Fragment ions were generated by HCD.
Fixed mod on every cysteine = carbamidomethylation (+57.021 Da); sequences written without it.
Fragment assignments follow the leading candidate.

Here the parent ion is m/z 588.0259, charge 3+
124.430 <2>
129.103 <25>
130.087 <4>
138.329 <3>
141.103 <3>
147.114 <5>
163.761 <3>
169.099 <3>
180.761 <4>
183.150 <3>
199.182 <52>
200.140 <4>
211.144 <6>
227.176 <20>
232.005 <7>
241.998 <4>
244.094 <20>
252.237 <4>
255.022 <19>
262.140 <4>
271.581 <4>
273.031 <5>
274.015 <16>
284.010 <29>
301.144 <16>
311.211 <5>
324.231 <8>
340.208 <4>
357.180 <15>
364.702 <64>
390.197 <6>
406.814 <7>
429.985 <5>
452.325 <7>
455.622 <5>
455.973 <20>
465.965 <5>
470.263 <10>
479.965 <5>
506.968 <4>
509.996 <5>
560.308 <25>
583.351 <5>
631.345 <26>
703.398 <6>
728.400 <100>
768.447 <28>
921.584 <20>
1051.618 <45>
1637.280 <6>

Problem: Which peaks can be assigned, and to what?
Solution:
129.103 y(1)-H2O
130.087 y(1)-NH3
141.103 internal PA-CO
147.114 y(1)
169.099 internal PA
183.150 internal PL-CO
199.182 a(2)
211.144 internal PL
227.176 b(2)
244.094 internal EN
262.140 y(2)
324.231 internal PLL
357.180 internal IEN
364.702 y(7)^2
390.197 y(3)
452.325 internal LKPL
470.263 b(4)
560.308 y(5)
583.351 b(5)
631.345 y(6)
728.400 y(7)
768.447 y(14)^2
921.584 b(8)
1051.618 y(10)

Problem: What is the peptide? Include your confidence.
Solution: IIENLKPLLPAGIQDK
Probability correct: 0.99

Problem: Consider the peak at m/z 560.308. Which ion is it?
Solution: The ion y(5) accounts for m/z 560.308: the last 5 residues (GIQDK), charge 1+.

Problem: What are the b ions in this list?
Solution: b2, b4, b5 and b8.

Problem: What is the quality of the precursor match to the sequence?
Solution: Error +9.0 ppm vs. calculated m/z 588.0206.